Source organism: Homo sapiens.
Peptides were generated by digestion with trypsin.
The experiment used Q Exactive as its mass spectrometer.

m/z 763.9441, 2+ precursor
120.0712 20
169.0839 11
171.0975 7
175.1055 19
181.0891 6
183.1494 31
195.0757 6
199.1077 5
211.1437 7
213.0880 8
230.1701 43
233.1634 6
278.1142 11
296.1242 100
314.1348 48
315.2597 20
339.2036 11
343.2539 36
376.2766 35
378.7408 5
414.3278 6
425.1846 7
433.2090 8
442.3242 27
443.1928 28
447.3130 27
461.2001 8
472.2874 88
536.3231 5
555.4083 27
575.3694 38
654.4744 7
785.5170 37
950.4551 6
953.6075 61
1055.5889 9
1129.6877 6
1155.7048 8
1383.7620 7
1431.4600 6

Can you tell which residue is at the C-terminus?
Lysine, written K.

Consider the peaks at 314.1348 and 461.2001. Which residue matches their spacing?
The gap amounts to 147.0653; the matching residue is phenylalanine (F) at residue mass 147.0684.

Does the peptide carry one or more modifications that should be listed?
Yes, this peptide carries a TMT 6/10/11-plex tag on K12.

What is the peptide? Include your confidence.
DPTFIPAPIQAK[TMT6plex]
How sure: 99%

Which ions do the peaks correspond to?
internal IP-CO = 183.1494, b2-H2O = 195.0757, internal PT = 199.1077, internal IP = 211.1437, b2 = 213.0880, whole tag = 230.1701, b3-H2O = 296.1242, b3 = 314.1348, internal PIQ = 339.2036, y1 = 376.2766, a4 = 433.2090, b4-H2O = 443.1928, y2 = 447.3130, b4 = 461.2001, y3 = 575.3694, y5 = 785.5170, y7 = 953.6075

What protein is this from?
Angiotensinogen (AGT, P01019), residues 55 to 66.